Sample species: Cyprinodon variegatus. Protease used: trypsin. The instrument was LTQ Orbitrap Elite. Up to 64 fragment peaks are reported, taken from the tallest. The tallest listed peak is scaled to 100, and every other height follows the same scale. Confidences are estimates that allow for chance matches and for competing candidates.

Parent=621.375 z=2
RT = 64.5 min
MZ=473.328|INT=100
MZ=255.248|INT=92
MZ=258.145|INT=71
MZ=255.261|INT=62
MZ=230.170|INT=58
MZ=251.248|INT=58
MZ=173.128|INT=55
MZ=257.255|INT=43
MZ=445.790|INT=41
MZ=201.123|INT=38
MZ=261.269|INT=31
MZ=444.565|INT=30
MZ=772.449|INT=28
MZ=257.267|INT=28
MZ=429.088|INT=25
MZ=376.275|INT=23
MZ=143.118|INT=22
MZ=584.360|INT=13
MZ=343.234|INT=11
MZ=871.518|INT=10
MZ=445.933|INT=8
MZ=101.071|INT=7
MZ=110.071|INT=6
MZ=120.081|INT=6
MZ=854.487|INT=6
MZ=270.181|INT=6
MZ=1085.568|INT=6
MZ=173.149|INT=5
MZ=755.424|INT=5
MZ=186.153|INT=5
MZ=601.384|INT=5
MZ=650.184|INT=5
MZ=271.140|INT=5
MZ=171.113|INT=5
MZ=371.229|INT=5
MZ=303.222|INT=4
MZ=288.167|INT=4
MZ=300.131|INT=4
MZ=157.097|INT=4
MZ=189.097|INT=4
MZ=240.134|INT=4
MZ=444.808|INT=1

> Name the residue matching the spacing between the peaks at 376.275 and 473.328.
Difference 97.053, in line with proline (P) (residue mass 97.053).

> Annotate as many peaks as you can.
y2 at 473.328; b3 at 258.145; intact tag at 230.170; a2 at 173.128; b2 at 201.123; y5 at 772.449; y1 at 376.275; y3-NH3 at 584.360; a4 at 343.234; y6 at 871.518; imm(Q) at 101.071; y6-NH3 at 854.487; internal-VGI at 270.181; y5-NH3 at 755.424; y3 at 601.384; internal-VGN at 271.140; b4 at 371.229; internal-GNQ at 300.131; b3-H2O at 240.134

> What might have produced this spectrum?
TVGIVGNQPK[+229.1629], 99%

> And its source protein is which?
Propionyl-CoA carboxylase beta chain, mitochondrial (A0A3Q2DBE6), residues 372 to 381.

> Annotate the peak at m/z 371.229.
For m/z 371.229, the assignment is b4: the first 4 residues (TVGI), charge 1+.